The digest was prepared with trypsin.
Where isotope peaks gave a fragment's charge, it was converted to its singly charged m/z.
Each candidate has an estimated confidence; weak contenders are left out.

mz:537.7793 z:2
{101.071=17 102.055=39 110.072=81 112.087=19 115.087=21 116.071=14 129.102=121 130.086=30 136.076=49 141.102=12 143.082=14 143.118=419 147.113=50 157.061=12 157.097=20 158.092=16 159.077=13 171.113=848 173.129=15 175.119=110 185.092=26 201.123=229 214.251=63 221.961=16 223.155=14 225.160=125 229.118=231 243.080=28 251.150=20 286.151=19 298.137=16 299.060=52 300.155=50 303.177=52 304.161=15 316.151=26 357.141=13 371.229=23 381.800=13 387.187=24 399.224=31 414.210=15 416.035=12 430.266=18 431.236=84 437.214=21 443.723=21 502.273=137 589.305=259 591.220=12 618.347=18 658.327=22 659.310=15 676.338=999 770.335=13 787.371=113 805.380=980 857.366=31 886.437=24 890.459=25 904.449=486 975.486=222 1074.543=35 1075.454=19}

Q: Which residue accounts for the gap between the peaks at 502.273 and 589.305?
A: The gap is 87.032, which matches serine (S), residue mass 87.032.

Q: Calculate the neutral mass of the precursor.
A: 1073.544 Da = 2 × (m/z − 1.00728).

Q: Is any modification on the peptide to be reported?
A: No, there is none to report.

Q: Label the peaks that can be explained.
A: 101.071 [Imm-Q]; 102.055 [Imm-E]; 112.087 [Imm-R-NH3]; 143.118 [a2]; 158.092 [y1-NH3]; 159.077 [SA internal]; 171.113 [b2]; 175.119 [y1]; 201.123 [VE-CO internal]; 229.118 [VE internal]; 286.151 [y2-NH3]; 300.155 [AVE internal]; 303.177 [y2]; 316.151 [VES internal]; 371.229 [a4]; 387.187 [AVES internal]; 399.224 [b4]; 414.210 [y3-NH3]; 431.236 [y3]; 443.723 [y8-H2O++]; 502.273 [y4]; 589.305 [y5]; 658.327 [y6-H2O]; 659.310 [y6-NH3]; 676.338 [y6]; 787.371 [y7-H2O]; 805.380 [y7]; 886.437 [y8-H2O]; 904.449 [y8]; 975.486 [y9]

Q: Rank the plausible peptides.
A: VAVESSAQQR [confident]